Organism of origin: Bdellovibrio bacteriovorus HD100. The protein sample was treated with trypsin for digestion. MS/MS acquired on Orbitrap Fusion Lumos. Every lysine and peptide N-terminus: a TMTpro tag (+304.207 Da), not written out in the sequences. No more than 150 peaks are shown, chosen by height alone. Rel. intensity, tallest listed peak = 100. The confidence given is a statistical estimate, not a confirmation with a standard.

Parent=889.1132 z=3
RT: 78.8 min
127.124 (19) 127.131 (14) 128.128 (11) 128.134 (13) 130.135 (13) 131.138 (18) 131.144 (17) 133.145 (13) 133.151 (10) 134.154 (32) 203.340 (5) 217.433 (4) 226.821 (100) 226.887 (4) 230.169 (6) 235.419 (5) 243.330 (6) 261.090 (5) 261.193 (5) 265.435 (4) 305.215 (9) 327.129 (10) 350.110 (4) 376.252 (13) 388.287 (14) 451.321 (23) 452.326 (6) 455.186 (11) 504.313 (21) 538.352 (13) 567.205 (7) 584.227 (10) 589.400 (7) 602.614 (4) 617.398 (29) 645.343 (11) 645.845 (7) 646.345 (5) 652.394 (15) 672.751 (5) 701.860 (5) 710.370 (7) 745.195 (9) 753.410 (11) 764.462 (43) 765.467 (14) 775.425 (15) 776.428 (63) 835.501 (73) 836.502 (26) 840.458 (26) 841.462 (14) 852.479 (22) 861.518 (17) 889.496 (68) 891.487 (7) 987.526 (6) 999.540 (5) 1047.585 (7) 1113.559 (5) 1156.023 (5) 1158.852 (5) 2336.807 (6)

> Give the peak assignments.
451.32 y1 +K
538.35 y2 +S
652.39 y3 +N
840.46 y5 +GM
987.53 y6 +F
376.25 b1 +A
504.31 b2 +Q
617.40 b3 +I
764.46 b4 +F
835.50 b5 +A
1047.59 b7 +PD
589.40 a3
327.13 internal PDN
455.19 internal PDNQ
584.23 internal PDNQE
305.22 tag ion
127.12 tag reporter
127.13 tag reporter
128.13 tag reporter
128.13 tag reporter
130.14 tag reporter
131.14 tag reporter
131.14 tag reporter
133.15 tag reporter
133.15 tag reporter
134.15 tag reporter
452.33 y1 M+1
765.47 b4 M+1
836.50 b5 M+1
841.46 y5 M+1

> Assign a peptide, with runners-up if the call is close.
AQIFAPDNQEMEFGMNSK [0.99]

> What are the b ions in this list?
b1, b2, b3, b4, b5 and b7.